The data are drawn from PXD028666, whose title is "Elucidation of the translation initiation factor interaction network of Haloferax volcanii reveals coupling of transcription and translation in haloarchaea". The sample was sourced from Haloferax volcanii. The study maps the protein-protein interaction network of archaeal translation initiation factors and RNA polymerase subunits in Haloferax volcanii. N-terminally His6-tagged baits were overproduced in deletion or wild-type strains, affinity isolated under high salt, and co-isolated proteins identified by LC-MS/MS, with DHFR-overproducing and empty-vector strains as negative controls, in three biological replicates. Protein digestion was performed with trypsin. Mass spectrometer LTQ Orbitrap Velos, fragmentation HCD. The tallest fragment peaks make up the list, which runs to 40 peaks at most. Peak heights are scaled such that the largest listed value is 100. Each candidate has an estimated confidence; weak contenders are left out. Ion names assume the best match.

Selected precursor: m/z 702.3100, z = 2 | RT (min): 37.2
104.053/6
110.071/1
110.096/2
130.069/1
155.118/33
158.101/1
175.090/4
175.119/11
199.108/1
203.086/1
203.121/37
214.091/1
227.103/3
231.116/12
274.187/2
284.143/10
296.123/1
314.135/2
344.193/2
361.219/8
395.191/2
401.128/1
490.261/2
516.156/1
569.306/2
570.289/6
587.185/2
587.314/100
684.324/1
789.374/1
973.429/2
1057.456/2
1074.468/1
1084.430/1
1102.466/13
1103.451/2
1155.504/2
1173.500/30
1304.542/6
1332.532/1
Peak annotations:
m/z 175.119: y1 +R
m/z 274.187: y2 +V
m/z 361.219: y3 +S
m/z 490.261: y4 +E
m/z 587.314: y5 +P
m/z 789.374: y7 +SD
m/z 395.191: y7++
m/z 973.429: y9 +SD[Dehydrated]
m/z 1102.466: y10 +E
m/z 1173.500: y11 +A
m/z 1304.542: y12 +M
m/z 231.116: b2 +VM
m/z 344.193: y3-NH3
m/z 569.306: y5-H2O
m/z 570.289: y5-NH3
m/z 684.324: y6-H2O
m/z 284.143: b3-H2O
m/z 203.121: a2
m/z 175.090: int MA-CO
m/z 199.108: int PE-CO
m/z 203.086: int MA
m/z 227.103: int PE
m/z 296.123: int PES-H2O
m/z 314.135: int PES
m/z 401.128: int ESD[Dehydrated]S
m/z 104.053: imm. M
Likeliest peptide: VMAESD[Dehydrated]SDPESVR (weak, 60%); VMAES[Dehydrated]DSDPESVR (very weak, 15%); VMAE[Dehydrated]SDSDPESVR (very weak, 10%)
The fragments leave the site open.
Observed mass: 1402.605 Da